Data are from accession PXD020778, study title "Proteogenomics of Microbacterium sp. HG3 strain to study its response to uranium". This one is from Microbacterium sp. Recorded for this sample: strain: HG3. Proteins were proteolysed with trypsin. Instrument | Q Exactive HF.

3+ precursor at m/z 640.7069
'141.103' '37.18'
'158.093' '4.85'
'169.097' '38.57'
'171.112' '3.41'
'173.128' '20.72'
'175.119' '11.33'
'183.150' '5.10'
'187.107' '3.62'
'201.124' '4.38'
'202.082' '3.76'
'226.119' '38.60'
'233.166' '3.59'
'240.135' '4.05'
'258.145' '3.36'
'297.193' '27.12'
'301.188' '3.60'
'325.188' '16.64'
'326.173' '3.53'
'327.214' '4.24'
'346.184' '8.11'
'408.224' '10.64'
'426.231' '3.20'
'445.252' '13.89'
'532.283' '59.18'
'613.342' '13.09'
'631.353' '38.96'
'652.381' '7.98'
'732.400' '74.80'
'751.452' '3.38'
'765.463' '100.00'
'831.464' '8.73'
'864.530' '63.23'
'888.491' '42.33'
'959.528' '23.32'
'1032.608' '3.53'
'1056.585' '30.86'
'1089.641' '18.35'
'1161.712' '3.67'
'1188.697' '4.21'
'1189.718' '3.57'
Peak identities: y1 at 175.119, y3 at 346.184, y4 at 445.252, y5 at 532.283, y6 at 631.353, y7 at 732.400, y8 at 831.464, y9 at 888.491, y10 at 959.528, y11 at 1056.585, b2 at 171.112, b3 at 327.214, b7 at 765.463, b8 at 864.530, b11 at 1089.641, y1-NH3 at 158.093, y6-H2O at 613.342, internal-PA-CO at 141.103, internal-PA at 169.097, internal-VT-CO at 173.128, internal-VS at 187.107, internal-VT at 201.124, internal-PAG at 226.119, internal-GVT-H2O at 240.135, internal-GVT at 258.145, internal-VPAG at 325.188, internal-PID at 326.173, internal-PAGVT at 426.231
First choice: IGRLPIDVPAGVTVSVNGR [almost certain]
Modifications: none
Chemical formula: C84H146N26O25
Precursor mass error: +1.9 ppm
Cleavages seen: 13 of 18
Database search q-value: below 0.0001
Measured neutral mass: 1919.099 Da
Order taken from the database: I1-G2, L4-D7, N17-G18